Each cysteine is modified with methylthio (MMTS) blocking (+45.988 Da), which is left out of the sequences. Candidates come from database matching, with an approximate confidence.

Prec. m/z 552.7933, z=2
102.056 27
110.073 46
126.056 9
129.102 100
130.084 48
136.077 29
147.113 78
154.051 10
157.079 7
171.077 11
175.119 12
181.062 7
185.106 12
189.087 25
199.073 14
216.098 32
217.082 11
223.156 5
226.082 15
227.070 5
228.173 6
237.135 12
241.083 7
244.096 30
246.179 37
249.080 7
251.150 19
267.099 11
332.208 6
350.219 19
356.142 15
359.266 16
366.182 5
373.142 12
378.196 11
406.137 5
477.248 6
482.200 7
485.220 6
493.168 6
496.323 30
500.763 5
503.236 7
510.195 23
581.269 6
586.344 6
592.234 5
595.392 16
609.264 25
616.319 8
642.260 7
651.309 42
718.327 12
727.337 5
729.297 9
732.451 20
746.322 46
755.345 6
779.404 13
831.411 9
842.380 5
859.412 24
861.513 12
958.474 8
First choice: NEEHVHLVK
Posterior probability: 0.99
PTMs: none
Elemental formula: C48H77N15O15
Mass error: -0.3 ppm
Explained intensity: 68%
Bonds covered: 7 of 8
Stretches of unproven order: N1-E2
Fragment annotation:
m/z 129.102: y1-H2O
m/z 147.113: y1
m/z 130.084: y1-NH3
m/z 746.322: b6
m/z 110.073: imm. H
m/z 246.179: y2
m/z 216.098: a2
m/z 496.323: y4
m/z 244.096: b2
m/z 102.056: imm. E
m/z 609.264: b5
m/z 859.412: b7
m/z 510.195: b4
m/z 732.451: y6
m/z 251.150: HL internal
m/z 350.219: VHL internal
m/z 595.392: y5
m/z 359.266: y3
m/z 226.082: b2-H2O
m/z 718.327: a6
m/z 237.135: HV internal
m/z 831.411: a7
m/z 729.297: b6-NH3
m/z 958.474: b8
m/z 503.236: EHVH internal
m/z 482.200: a4
m/z 493.168: b4-NH3
m/z 581.269: a5
m/z 228.173: y2-H2O
m/z 592.234: b5-NH3
m/z 223.156: HL-CO internal
m/z 842.380: b7-NH3

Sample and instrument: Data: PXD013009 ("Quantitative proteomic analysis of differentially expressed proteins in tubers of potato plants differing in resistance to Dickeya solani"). The sample comes from Solanum tuberosum. Lyophilized tuber tissue solubilized in ammonium bicarbonate/SDS, acetone precipitated, Lys-C and trypsin digested; nanoACQUITY BEH C18 nano-LC (5-35% acetonitrile, 180 min) coupled to Q Exactive, data-dependent MS/MS. Proteolytic enzyme: trypsin. Acquisition was done on Q Exactive.